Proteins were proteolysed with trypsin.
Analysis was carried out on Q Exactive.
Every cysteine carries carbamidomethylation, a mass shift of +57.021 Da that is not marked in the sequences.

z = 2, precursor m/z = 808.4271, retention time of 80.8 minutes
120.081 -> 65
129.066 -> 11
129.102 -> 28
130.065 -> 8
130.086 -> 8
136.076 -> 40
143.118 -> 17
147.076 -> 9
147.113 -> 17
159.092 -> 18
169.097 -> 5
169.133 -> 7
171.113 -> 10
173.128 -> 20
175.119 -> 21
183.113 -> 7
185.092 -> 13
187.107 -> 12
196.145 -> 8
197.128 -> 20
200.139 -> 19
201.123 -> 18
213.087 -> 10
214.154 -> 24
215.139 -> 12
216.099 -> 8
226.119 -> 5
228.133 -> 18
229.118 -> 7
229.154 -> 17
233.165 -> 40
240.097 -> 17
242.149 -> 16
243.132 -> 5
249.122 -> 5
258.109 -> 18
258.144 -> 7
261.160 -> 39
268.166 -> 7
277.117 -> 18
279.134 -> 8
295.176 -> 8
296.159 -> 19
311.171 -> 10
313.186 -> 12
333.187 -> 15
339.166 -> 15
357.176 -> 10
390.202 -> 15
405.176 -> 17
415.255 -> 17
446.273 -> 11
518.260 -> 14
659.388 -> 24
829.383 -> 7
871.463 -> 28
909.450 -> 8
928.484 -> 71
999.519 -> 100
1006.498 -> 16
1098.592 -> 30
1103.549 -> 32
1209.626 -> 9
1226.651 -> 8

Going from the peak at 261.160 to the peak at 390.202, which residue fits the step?
The distance between the peaks is 129.042, which fits the residue mass of glutamate (E), 129.043.

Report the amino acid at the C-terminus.
Arginine, written R.

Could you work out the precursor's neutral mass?
Subtract 1.00728 from the m/z and multiply the result by 2: 1614.840 Da.

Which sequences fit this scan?
  LFEQVAGPDNVISAR: 99%

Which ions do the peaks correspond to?
  120.081 imm(F)
  129.066 internal AG
  143.118 internal VA-CO
  171.113 internal VA
  173.128 internal IS-CO
  175.119 y1+
  183.113 internal IS-H2O
  185.092 internal PD-CO
  200.139 internal QV-CO
  201.123 internal IS
  213.087 internal PD
  226.119 internal AGP
  228.133 internal QV
  233.165 a2+
  240.097 internal EQ-H2O
  249.122 internal FE-CO
  258.109 internal EQ
  261.160 b2+
  277.117 internal FE
  333.187 y3+
  339.166 internal EQV-H2O
  357.176 internal EQV
  390.202 b3+
  405.176 internal FEQ
  446.273 y4+
  518.260 b4+
  659.388 y6+
  871.463 y8+
  928.484 y9+
  999.519 y10+
  1098.592 y11+
  1209.626 y12-NH3+
  1226.651 y12+

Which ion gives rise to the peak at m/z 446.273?
Ion y4+ is the peak at m/z 446.273: the last 4 residues (ISAR), charge 1+.

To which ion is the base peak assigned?
The m/z 999.519 peak is y10+, meaning the last 10 residues (AGPDNVISAR), charge 1+.

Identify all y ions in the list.
y1, y3, y4, y6, y8, y9, y10, y11 and y12.